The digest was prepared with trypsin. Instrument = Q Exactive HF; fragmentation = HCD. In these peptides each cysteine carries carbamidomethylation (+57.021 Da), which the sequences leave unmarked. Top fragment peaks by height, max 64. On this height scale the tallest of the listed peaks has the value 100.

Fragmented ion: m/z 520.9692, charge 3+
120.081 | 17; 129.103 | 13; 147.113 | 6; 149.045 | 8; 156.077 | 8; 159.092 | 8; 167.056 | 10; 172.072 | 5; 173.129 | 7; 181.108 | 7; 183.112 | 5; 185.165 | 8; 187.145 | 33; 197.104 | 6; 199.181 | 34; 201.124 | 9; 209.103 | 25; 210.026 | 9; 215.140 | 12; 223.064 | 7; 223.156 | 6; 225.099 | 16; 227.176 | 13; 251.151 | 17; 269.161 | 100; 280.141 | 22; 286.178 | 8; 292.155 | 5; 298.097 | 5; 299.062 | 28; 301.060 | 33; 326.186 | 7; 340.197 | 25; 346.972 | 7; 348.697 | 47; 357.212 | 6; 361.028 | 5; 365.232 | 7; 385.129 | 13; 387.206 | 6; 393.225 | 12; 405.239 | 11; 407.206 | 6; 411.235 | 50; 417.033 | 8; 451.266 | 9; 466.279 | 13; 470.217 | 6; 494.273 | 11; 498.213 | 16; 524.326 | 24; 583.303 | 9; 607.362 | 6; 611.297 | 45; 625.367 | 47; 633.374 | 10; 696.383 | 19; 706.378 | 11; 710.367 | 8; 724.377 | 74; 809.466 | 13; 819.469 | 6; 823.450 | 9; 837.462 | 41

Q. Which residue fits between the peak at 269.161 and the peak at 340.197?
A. Gap of 71.036 observed, consistent with residue mass 71.037 for alanine (A).

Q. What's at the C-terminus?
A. L/I (leucine or isoleucine).

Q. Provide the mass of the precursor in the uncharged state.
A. The value is 1559.886 Da, the product of (m/z − 1.00728) and 3.

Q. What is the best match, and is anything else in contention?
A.
1. LLSHCLLVTLAAHL: 0.99

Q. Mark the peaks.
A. y2 269.161, b6 724.377, y4 411.235, y6 625.367, b5 611.297, b7 837.462, a2 199.181, int(TL-CO) 187.145, int(AH) 209.103, y3 340.197, int(AAH) 280.141, a6 696.383, y2-H2O 251.151, int(LSHC) 498.213, int(SH) 225.099, a7 809.466, b2 227.176, int(SHC) 385.129, y4-H2O 393.225, int(TL) 215.140, int(LS) 201.124, b4 451.266, a5 583.303, int(TLA) 286.178, int(LS-CO) 173.129, int(AH-CO) 181.108, int(SH-CO) 197.104, int(CLL) 387.206, int(TLAA) 357.212, int(HC) 298.097, int(LS-H2O) 183.112

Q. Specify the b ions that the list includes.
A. b2, b4, b5, b6 and b7.

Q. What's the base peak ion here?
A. At m/z 269.161: y2, corresponding to the last 2 residues (HL), charge 1+.

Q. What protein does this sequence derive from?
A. Hemoglobin subunit alpha (HBA1, P69905), residues 101 to 114.